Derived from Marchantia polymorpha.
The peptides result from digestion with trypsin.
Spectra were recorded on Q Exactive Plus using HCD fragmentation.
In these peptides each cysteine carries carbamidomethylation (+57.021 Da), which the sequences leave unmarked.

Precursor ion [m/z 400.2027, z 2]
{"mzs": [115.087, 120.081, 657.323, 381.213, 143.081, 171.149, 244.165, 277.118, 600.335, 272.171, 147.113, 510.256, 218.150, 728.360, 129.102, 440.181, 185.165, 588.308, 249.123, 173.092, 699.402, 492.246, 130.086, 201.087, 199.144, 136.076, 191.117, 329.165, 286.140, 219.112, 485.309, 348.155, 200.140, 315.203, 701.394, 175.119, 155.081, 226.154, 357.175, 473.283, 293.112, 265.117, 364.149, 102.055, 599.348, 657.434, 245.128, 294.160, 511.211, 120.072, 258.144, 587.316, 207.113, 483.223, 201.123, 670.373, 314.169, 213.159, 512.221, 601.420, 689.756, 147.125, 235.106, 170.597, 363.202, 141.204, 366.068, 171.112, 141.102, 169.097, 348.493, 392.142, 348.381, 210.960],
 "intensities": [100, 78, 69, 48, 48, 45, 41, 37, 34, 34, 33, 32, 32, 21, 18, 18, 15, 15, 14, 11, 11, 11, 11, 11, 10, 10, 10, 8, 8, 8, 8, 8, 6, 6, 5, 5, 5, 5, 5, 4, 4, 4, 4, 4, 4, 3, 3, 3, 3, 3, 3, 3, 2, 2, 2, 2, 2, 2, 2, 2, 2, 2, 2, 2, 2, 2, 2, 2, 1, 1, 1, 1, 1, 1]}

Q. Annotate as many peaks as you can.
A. 147.113 (y1 +K); 218.150 (y2 +A); 381.213 (y3 +Y); 510.256 (y4 +E); 657.323 (y5 +F); 329.165 (y5++); 728.360 (y6 +A); 143.081 (b2 +AA); 129.102 (y1-H2O); 130.086 (y1-NH3); 200.140 (y2-H2O); 201.123 (y2-NH3); 363.202 (y3-H2O); 492.246 (y4-H2O); 115.087 (a2); 191.117 (int AF-CO); 207.113 (int YA-CO); 219.112 (int AF); 235.106 (int YA); 249.123 (int FE-CO); 265.117 (int EY-CO); 277.118 (int FE); 293.112 (int EY); 348.155 (int AFE); 364.149 (int EYA); 440.181 (int FEY); 102.055 (E immonium); 120.081 (F immonium); 136.076 (Y immonium)

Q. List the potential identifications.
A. AAFEYAK
Confidence: 0.99

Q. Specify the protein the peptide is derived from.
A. NAD-dependent epimerase/dehydratase domain-containing protein (AXG93_3105s1010, A0A176WLD9), residues 188 to 194; number of other genes with the same peptide: 2.

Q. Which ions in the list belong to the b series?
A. b2.